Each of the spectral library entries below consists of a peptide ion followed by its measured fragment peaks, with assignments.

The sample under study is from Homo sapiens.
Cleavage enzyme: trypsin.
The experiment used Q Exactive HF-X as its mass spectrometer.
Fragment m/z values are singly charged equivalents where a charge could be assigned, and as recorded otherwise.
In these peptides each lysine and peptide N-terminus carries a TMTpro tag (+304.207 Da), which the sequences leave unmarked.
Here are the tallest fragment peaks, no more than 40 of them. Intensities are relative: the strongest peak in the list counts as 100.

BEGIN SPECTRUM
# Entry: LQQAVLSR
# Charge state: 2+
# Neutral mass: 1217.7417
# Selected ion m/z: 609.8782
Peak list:
1218.750 -- 42 parent | 1089.618 -- 5 | 1085.606 -- 4 | 1063.630 -- 100 | 1057.612 -- 68 | 1045.605 -- 13 | 1040.587 -- 9 | 989.587 -- 4 | 986.577 -- 3 | 844.522 -- 6 b5
801.456 -- 6 y7 | 759.433 -- 8 | 745.454 -- 14 b4 | 731.439 -- 6 | 718.442 -- 16 | 674.416 -- 10 b3 | 673.401 -- 3 y6 | 660.364 -- 16 | 605.395 -- 5 | 548.373 -- 17
546.358 -- 7 b2 | 490.295 -- 16 | 451.320 -- 8 | 418.299 -- 7 b1 | 390.304 -- 3 a1 | 358.208 -- 3 y3-NH3 | 311.135 -- 3 | 305.214 -- 7 intact tag | 262.151 -- 3 y2 | 257.124 -- 3
245.124 -- 4 y2-NH3 | 242.150 -- 3 | 230.170 -- 6 | 205.064 -- 6 | 175.119 -- 16 y1 | 171.076 -- 5 | 158.093 -- 4 y1-NH3 | 143.082 -- 3 | 120.081 -- 9 | 110.072 -- 5
END SPECTRUM
Match probability: 99%

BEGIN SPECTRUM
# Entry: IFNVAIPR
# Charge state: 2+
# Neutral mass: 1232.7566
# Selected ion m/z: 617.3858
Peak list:
1233.766 -- 33 parent | 1105.641 -- 3 | 1101.626 -- 7 | 1077.642 -- 100 | 1072.628 -- 81 | 1060.620 -- 8 | 1055.604 -- 5 | 1001.590 -- 4 | 849.517 -- 15 b5 | 816.474 -- 12 y7
778.480 -- 10 b4 | 679.411 -- 18 b3 | 565.368 -- 3 b2 | 564.404 -- 4 | 550.390 -- 3 | 468.278 -- 4 | 451.321 -- 15 | 432.224 -- 5 int. FNVA | 418.299 -- 16 b1 | 390.304 -- 7 a1
361.187 -- 5 int. FNV | 323.225 -- 11 | 305.215 -- 14 intact tag | 295.194 -- 5 | 272.172 -- 19 y2 | 262.119 -- 5 | 255.145 -- 18 y2-NH3 | 233.180 -- 3 | 230.171 -- 10 | 175.119 -- 16 y1
158.093 -- 5 y1-NH3 | 154.150 -- 12 | 153.147 -- 7 | 140.082 -- 3 | 136.076 -- 8 | 124.087 -- 8 | 120.081 -- 12 imm(F) | 115.087 -- 3 | 112.088 -- 3 imm(R-NH3) | 110.072 -- 28
END SPECTRUM
Match probability: 99%

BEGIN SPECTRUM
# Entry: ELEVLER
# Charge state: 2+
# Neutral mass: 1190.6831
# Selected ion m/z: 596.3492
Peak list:
1191.693 -- 36 parent | 1061.558 -- 6 | 1058.549 -- 3 | 1036.573 -- 100 | 1030.554 -- 63 | 1019.547 -- 16 | 1013.529 -- 14 | 962.525 -- 4 | 888.538 -- 4 b5 | 775.453 -- 17 b4
758.442 -- 17 y6 | 676.385 -- 27 b3 | 567.347 -- 3 | 548.373 -- 7 | 547.343 -- 6 b2 | 532.342 -- 6 | 516.315 -- 16 y4 | 451.321 -- 9 | 434.258 -- 11 b1 | 417.246 -- 4 y3
404.284 -- 9 | 400.220 -- 5 y3-NH3 | 376.288 -- 5 | 342.202 -- 5 int. LEV | 323.225 -- 12 | 305.214 -- 11 intact tag | 304.162 -- 4 y2 | 295.159 -- 5 | 287.135 -- 5 y2-NH3 | 269.125 -- 4
243.134 -- 10 | 233.180 -- 4 | 230.171 -- 12 | 210.235 -- 4 | 175.119 -- 53 y1 | 158.093 -- 6 y1-NH3 | 136.076 -- 6 | 116.071 -- 4 | 112.087 -- 4 imm(R-NH3) | 110.072 -- 16
END SPECTRUM
Match probability: 90%
Runners-up: EIEVLER (10%)